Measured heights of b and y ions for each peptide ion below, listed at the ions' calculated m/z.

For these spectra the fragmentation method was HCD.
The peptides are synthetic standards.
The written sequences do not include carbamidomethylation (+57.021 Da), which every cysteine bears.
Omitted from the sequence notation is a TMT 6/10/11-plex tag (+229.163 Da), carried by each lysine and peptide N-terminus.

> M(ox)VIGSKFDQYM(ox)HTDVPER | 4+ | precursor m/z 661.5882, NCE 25
175.119 53 y1
401.214 27 y3
427.212 33 y7^2+
500.283 47 y4
500.729 7 y8^2+
545.838 13 b6^2+
582.261 13 y9^2+
615.310 53 y5
619.373 7 b7^2+
643.332 60 b12^3+
676.886 100 b8^2+
677.014 53 b13^3+
715.357 60 b14^3+
716.357 67 y6
740.915 40 b9^2+
748.380 47 b15^3+
756.382 13 y17^3+
822.447 40 b10^2+
823.745 60 b17^3+
853.416 40 y7
895.965 47 b11^2+
1000.452 7 y8

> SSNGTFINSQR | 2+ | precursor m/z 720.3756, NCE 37
175.119 100 y1
303.178 8 y2
317.202 21 b1
390.210 7 y3
404.234 8 b2
504.252 9 y4
518.277 12 b3
575.299 12 b4
617.337 12 y5
676.346 42 b5
764.405 8 y6
823.415 55 b6
865.453 7 y7
922.474 12 y8
936.499 32 b7
1036.517 11 y9
1050.542 18 b8
1123.549 19 y10
1137.574 5 b9

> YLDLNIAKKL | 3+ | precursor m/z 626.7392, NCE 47
393.234 65 b1
423.812 2 y3^2+
459.331 5 y4^2+
489.360 26 y2
506.318 23 b2
515.873 3 y5^2+
572.895 5 y6^2+
621.345 100 b3
629.437 8 y7^2+
686.950 4 y8^2+
695.429 2 b8^2+
734.429 20 b4
743.492 3 y9^2+
846.618 5 y3
848.472 39 b5
917.655 9 y4
961.556 11 b6
1030.739 2 y5
1032.593 7 b7
1144.782 3 y6
1257.866 1 y7

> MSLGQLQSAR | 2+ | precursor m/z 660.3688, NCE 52
175.119 80 y1
246.156 14 y2
361.211 61 b1
448.243 100 b2
461.247 6 y4
561.327 47 b3
618.348 63 b4
702.389 2 y6
746.407 37 b5
759.411 5 y7
859.491 2 b6
872.495 2 y8
959.527 3 y9

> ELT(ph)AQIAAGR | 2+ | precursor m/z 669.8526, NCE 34
175.119 75 y1
232.140 15 y2
303.178 18 y3
359.213 99 b1
374.215 31 y4
472.297 35 b2
487.299 28 y5
615.357 23 y6
686.394 100 y7
852.407 16 b5

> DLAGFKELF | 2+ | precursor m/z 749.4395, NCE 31
345.197 44 b1
458.281 27 b2
529.318 30 b3
545.837 25 b6^2+
586.340 12 b4
610.358 100 b7^2+
666.900 96 b8^2+
733.408 16 b5
765.471 17 y4
912.539 7 y5
969.561 37 y6
1040.598 33 y7
1153.682 32 y8

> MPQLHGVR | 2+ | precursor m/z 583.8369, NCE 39
175.119 37 y1
331.209 9 y3
361.211 55 b1
403.735 5 y7^2+
418.736 21 b5^2+
447.247 29 b6^2+
458.263 4 b2
468.268 10 y4
496.781 6 b7^2+
581.352 10 y5
586.322 29 b3
699.406 36 b4
709.410 3 y6
806.463 100 y7
836.465 8 b5
893.486 8 b6

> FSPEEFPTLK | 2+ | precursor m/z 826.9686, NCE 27
376.276 39 y1
377.239 3 b1
464.271 100 b2
489.360 9 y2
561.323 2 b3
590.407 4 y3
595.337 7 y8^2+
687.460 67 y4
690.366 14 b4
819.409 38 b5
834.529 35 y5
963.571 11 y6
966.477 31 b6
1092.614 5 y7
1164.578 5 b8
1189.667 55 y8
1277.661 9 b9

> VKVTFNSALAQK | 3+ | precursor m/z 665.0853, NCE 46
329.239 39 b1
343.752 41 b2^2+
376.276 79 y1
393.286 30 b3^2+
443.810 58 b4^2+
504.334 51 y2
517.344 29 b5^2+
574.366 100 b6^2+
575.371 77 y3
617.882 49 b7^2+
653.400 14 b8^2+
686.497 33 b2
688.456 29 y4
759.493 12 y5
785.565 16 b3
846.525 9 y6
886.613 10 b4
960.568 6 y7
1033.681 6 b5
1107.636 4 y8
1147.724 11 b6
1208.684 3 y9
1234.756 7 b7
1307.752 2 y10

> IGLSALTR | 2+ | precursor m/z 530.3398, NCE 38
175.119 100 y1
276.167 9 y2
343.254 38 b1
389.251 4 y3
400.276 15 b2
460.288 6 y4
513.360 23 b3
547.320 12 y5
600.392 40 b4
660.404 7 y6
671.429 96 b5
717.425 82 y7
784.513 53 b6
885.561 24 b7

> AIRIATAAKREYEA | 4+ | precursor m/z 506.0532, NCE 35
285.700 97 b3^2+
301.207 32 b1
414.291 41 b2
428.284 14 b6^2+
452.303 51 b9^3+
463.803 24 b7^2+
499.321 15 b8^2+
504.336 12 b10^3+
548.303 34 y7^2+
574.335 27 y13^3+
583.822 39 y8^2+
634.346 100 y9^2+
669.864 98 y10^2+
726.406 58 y11^2+

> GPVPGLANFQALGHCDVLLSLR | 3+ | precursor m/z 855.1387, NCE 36
175.119 23 y1
287.192 6 b1
375.235 18 y3
483.313 100 b3
488.319 9 y4
556.798 29 y9^2+
585.308 21 y10^2+
601.403 17 y5
637.387 52 b5
700.472 26 y6
750.471 33 b6
815.499 20 y7
821.508 48 b7
932.472 17 b16^2+
935.551 59 b8
975.529 56 y8
982.007 9 b17^2+
1041.052 19 y19^2+
1082.620 11 b9
1112.588 20 y9
1169.609 87 y10
1210.678 19 b10
1281.715 9 b11
1282.694 37 y11
1353.731 34 y12
1481.789 7 y13